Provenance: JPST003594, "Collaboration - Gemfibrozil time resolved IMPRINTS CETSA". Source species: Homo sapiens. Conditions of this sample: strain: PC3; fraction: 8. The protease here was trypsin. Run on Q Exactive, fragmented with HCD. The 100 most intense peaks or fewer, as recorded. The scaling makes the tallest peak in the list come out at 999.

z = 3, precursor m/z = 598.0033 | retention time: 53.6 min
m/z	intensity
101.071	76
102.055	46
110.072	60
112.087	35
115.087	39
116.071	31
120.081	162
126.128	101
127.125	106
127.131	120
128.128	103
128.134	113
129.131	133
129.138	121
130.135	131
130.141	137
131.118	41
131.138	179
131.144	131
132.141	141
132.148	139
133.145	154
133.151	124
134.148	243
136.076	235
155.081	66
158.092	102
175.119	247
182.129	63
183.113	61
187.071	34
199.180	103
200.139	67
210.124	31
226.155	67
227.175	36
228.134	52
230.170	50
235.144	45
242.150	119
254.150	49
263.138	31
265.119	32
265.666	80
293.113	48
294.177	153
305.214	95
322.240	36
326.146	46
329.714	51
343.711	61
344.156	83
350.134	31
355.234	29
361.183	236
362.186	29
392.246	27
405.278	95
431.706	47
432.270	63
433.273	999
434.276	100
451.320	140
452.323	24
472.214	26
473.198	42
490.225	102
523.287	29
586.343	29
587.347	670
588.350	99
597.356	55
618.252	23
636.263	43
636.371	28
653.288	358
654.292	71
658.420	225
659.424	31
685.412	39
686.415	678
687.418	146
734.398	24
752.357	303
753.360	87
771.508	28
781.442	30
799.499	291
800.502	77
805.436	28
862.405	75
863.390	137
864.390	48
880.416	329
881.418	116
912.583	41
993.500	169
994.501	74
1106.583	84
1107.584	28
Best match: [+304.2071]-QPGVLIQVYEGER
Reliability: very strong, 99%
Modified residues: a TMTpro tag on the N-terminus; Explained intensity: 86%; Backbone bonds with an ion: 10 of 12; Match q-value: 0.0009; Measured neutral mass: 1790.988 Da; Order taken from the database: P2-G3, G11-E12
Peak annotations: 433.273: b1, 686.415: b4, 587.347: b3, 653.288: y5, 880.416: y7, 752.357: y6, 799.499: b5, 175.119: y1, 134.148: reporter, 361.183: y3, 136.076: imm. Y, 658.420: a4, 131.138: reporter, 993.500: y8, 133.145: reporter, 687.418: b4 13C, 132.141: reporter, 132.148: reporter, 863.390: y7-NH3, 130.141: reporter, 129.131: reporter, 131.144: reporter, 130.135: reporter, 133.151: reporter, 129.138: reporter, 127.131: reporter, 242.150: IQ internal, 881.418: y7 13C, 128.134: reporter, 127.125: reporter, 128.128: reporter, 199.180: LI-CO internal, 158.092: y1-NH3, 490.225: y4, 126.128: reporter, 434.276: b1 13C, 588.350: b3 13C, 305.214: tag ion, 405.278: a1, 753.360: y6 13C, 1106.583: y9, 344.156: y3-NH3, 800.502: b5 13C, 101.071: imm. Q, 862.405: y7-H2O, 994.501: y8 13C, 654.292: y5 13C, 200.139: QV-CO internal, 155.081: PG internal, 228.134: QV internal, 254.150: PGV internal, 293.113: YE internal, 864.390: y7-NH3 13C, 431.706: y7-H2O(2+), 102.055: imm. E, 235.144: VY-CO internal, 636.263: y5-NH3, 473.198: y4-NH3, 912.583: b6, 227.175: LI internal, 112.087: imm. R-NH3, 187.071: EG internal, 265.119: YE-CO internal, 350.134: YEG internal, 659.424: a4 13C, 263.138: VY internal, 362.186: y3 13C, 355.234: LIQ internal, 1107.584: y9 13C, 771.508: a5, 472.214: y4-H2O